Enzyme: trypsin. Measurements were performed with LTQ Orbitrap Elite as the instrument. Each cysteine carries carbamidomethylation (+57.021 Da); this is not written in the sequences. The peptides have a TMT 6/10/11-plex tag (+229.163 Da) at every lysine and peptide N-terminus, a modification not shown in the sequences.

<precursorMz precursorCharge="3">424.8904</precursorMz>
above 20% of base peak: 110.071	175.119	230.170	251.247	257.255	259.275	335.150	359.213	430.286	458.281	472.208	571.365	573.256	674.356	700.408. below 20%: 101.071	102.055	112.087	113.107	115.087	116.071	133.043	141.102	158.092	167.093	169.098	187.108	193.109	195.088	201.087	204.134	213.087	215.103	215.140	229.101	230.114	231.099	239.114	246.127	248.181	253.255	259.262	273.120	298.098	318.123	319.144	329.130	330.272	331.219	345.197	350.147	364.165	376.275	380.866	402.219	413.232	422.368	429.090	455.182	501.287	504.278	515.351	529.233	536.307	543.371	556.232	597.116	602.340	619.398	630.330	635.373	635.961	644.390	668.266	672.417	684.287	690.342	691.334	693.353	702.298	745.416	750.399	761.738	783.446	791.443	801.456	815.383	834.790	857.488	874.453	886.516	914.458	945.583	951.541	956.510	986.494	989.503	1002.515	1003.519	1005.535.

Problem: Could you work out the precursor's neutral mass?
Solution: 1271.649 Da, obtained as 3 × (m/z − 1.00728).

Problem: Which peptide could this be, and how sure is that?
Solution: EVLETHCR
Confidence: high
Other candidates: none

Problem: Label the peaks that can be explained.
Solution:
imm E: 102.055
imm H: 110.071
imm R-NH3: 112.087
imm C(cam): 133.043
y1-NH3+: 158.092
y1+: 175.119
internal-ET-H2O: 213.087
whole tag: 230.170
internal-ET: 231.099
internal-TH: 239.114
internal-HC: 298.098
y2-NH3+: 318.123
a1+: 331.219
y2+: 335.150
b1+: 359.213
a2+: 430.286
y3-NH3+: 455.182
b2+: 458.281
y3+: 472.208
a3+: 543.371
y4-NH3+: 556.232
b3+: 571.365
y4+: 573.256
a4+: 672.417
y5-H2O+: 684.287
b4+: 700.408
y5+: 702.298
b5-H2O+: 783.446
b5+: 801.456
y6+: 815.383
y7+: 914.458